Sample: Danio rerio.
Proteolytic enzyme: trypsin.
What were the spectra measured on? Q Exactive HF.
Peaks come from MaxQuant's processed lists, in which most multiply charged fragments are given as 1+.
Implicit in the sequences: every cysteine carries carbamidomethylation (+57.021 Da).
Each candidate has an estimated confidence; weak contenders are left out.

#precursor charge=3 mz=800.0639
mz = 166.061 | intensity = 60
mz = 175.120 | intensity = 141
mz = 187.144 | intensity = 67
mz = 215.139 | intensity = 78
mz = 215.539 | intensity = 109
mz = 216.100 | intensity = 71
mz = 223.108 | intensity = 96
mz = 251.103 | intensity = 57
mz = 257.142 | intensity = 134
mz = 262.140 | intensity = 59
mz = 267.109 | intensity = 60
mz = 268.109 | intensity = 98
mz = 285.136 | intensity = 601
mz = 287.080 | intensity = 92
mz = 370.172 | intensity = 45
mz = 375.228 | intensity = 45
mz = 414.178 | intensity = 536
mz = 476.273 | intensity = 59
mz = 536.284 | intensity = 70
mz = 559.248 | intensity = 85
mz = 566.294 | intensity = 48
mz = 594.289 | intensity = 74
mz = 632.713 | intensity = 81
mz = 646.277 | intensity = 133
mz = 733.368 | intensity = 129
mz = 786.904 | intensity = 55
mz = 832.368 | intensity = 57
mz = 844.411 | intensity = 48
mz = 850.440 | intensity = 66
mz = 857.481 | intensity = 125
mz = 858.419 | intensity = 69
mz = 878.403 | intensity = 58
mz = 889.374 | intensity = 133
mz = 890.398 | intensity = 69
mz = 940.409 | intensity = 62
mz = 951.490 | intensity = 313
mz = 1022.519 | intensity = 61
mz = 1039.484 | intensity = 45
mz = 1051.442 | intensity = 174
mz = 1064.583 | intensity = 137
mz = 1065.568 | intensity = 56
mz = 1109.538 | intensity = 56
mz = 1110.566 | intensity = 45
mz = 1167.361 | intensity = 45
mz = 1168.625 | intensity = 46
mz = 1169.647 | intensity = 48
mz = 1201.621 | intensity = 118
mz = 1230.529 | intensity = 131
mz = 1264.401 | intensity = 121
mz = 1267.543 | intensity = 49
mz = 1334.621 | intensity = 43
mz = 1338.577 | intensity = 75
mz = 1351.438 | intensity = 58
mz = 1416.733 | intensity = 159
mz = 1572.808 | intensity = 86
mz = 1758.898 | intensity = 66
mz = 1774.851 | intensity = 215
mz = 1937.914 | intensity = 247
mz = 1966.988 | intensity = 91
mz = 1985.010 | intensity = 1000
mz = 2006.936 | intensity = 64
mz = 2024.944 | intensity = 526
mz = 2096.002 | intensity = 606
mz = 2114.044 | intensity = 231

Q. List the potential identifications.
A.
1. FHEPESVGVSQHLTNTVFVDR - confident

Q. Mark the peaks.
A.
175.120	y1
536.284	y4
850.440	y7
951.490	y8
1064.583	y9
1201.621	y10
1416.733	y12
1572.808	y14
786.904	y14++
1758.898	y16
1985.010	y18
2114.044	y19
285.136	b2
414.178	b3
1334.621	b12
1966.988	y18-H2O
2096.002	y19-H2O
257.142	a2
187.144	int. LT-CO
215.139	int. LT
216.100	int. SQ
267.109	int. HE

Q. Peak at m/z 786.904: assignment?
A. mz=786.904; ion=y14++; description=the last 14 residues (GVSQHLTNTVFVDR), charge 2+